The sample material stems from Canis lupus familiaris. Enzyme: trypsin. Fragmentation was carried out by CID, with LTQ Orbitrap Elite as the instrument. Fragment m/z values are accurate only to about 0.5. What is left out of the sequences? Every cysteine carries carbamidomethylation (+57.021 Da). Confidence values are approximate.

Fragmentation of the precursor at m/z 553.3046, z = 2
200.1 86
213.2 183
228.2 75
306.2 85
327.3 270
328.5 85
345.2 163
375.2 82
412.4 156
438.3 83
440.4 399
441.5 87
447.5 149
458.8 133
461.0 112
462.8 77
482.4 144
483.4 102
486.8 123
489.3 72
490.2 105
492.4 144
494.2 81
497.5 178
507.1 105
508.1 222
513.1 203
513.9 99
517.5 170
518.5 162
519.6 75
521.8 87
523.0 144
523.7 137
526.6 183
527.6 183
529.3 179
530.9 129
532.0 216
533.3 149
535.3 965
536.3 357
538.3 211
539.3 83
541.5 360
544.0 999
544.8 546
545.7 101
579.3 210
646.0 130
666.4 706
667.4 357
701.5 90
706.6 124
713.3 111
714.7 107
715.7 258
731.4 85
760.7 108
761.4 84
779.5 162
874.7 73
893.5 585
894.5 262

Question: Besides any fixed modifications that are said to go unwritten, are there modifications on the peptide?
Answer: Yes. Modification entry: oxidation on M7.

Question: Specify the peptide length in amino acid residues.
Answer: It contains 10 residues.

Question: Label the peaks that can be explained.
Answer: b2 at 213.2 | b3 at 327.3 | y3 at 345.2 | a4 at 412.4 | b4 at 440.4 | b4 iso1 at 441.5 | y8++ at 447.5 | y4 at 492.4 | p-H2O++ at 544.0 | y5 at 579.3 | y6 at 666.4 | y6 iso1 at 667.4 | y7 at 779.5 | b8 at 874.7 | y8 at 893.5 | y8 iso1 at 894.5

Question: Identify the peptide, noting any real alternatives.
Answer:
#1 IVNISSM[+15.9949]LGR - 0.99

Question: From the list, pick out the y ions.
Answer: y3, y4, y5, y6, y7 and y8.

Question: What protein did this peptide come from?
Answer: D-beta-hydroxybutyrate dehydrogenase, mitochondrial (BDH1, A0A8P0TKP9), residues 268 to 277.

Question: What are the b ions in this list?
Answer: b2, b3, b4 and b8.

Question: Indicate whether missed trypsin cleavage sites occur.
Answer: No site was missed.